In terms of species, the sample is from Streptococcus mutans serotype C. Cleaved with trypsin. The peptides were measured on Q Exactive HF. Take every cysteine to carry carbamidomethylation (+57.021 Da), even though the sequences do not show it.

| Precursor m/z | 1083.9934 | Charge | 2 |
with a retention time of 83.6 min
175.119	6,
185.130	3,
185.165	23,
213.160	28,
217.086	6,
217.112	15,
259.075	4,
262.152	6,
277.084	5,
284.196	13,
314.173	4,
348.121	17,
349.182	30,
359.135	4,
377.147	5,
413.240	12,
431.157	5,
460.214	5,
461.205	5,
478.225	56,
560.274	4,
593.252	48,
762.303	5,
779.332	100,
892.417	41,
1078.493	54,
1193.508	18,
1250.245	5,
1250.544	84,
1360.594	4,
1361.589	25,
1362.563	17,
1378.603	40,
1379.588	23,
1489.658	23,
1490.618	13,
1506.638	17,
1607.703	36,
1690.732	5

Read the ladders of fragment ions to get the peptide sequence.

The precursor is at m/z 1083.9934, its charge is 2+, and its neutral mass is 2165.972 Da.

The y ladder begins at 19.018 (water plus a proton) and is read from the C-terminus:
y1 175.119: +156.101 = R
y2 262.152: +87.033 = S
y3 349.182: +87.030 = S
y4 478.225: +129.043 = E
y5 593.252: +115.027 = D
y6 779.332: +186.080 = W
y7 892.417: +113.085 = L/I
y8 1078.493: +186.076 = W
y10 1250.544: +172.051 = a gap that may be D + G (this step gives no order)
y11 1378.603: +128.059 = Q
y13 1607.703: +229.100 = a gap that may be Q + T (this step gives no order)
Last y -> MH+ (whole peptide): 559.28 = residues not identified by this step

Reading the b ions from the N-terminus, with a proton (1.007) as the start:
b2 213.160: +212.153 = a gap that may be L/I + V (this step gives no order)
b3 284.196: +71.036 = A
b4 413.240: +129.044 = E
b5 560.274: +147.034 = M(+15.99)

What the steps support is [212.153 Da]AEM(ox)[229.100 Da]Q[172.051 Da]WLWDESSR; they leave the rest open. L = Leu or Ile.

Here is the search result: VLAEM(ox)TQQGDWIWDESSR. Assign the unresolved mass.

- VL: calculated 212.152, observed 212.153
- TQ: calculated 229.106, observed 229.100
- GD: calculated 172.048, observed 172.051
The peptide's calculated mass is 2165.969 Da.

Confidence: secure, 99%
Peaks accounted for:
y1 175.12
internal LA 185.13
a2 185.17
b2 213.16
internal EM(ox)-H2O 259.08
y2 262.15
internal EM(ox) 277.08
b3 284.20
internal LAE 314.17
internal AEM(ox) 348.12
y3 349.18
internal GDW 359.14
internal M(ox)TQ 377.15
b4 413.24
internal WDE 431.16
y4-H2O 460.21
internal LAEM(ox) 461.21
y4 478.23
b5 560.27
y5 593.25
y6-NH3 762.30
y6 779.33
y7 892.42
y8 1078.49
y10 1250.54
y11-H2O 1360.59
y11 1378.60
y13 1607.70